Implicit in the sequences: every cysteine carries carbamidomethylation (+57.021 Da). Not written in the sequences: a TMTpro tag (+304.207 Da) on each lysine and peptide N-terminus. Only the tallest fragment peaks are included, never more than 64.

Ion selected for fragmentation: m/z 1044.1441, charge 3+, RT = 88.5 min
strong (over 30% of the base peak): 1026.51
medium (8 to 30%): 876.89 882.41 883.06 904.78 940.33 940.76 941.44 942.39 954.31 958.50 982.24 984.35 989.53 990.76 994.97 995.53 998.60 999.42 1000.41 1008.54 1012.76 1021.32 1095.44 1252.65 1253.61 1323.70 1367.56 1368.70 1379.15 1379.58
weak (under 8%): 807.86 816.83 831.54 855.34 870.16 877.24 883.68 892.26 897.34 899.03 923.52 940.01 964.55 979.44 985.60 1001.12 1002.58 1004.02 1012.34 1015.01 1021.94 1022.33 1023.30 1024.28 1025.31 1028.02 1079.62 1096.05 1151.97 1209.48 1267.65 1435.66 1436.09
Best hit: SFAESDPDVDPDDLDEDDVDFIISR
P(correct): 90%
Modified residues: only the fixed ones | Calculated mass: 3129.4111 Da | Error: -0.2 ppm | Bond coverage: 7 of 24 | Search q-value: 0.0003 | Source protein: Non-ribosomal peptide synthetase (KY5_0910, A0A291Q341) | Observed mass: 3129.410 Da | Residues whose order the peaks leave open: S1-D6, P7-D8, P11-L14, D15-E16, D18-R25
Labelled peaks: y7-H2O 831.54, y15++ 882.41, b14++ 904.78, b6-H2O 923.52, y16++ 940.33, b6 941.44, b6 M+1 942.39, y8 964.55, y17++ 989.53, b16++ 1026.51, y9 1079.62, y19++ 1095.44, b9 1252.65, b9 M+1 1253.61, y11 1323.70, b10 1367.56, b10 M+1 1368.70

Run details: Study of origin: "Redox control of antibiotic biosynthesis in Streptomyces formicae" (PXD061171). The material is from Streptomyces formicae. Conditions of this sample: material: whole-cell biomass; medium: SFM agar; time: 5 days growth. The proteins were cleaved with trypsin. MS instrument: Orbitrap Eclipse | fragmentation: CID. Fragment m/z values are accurate only to about 0.5.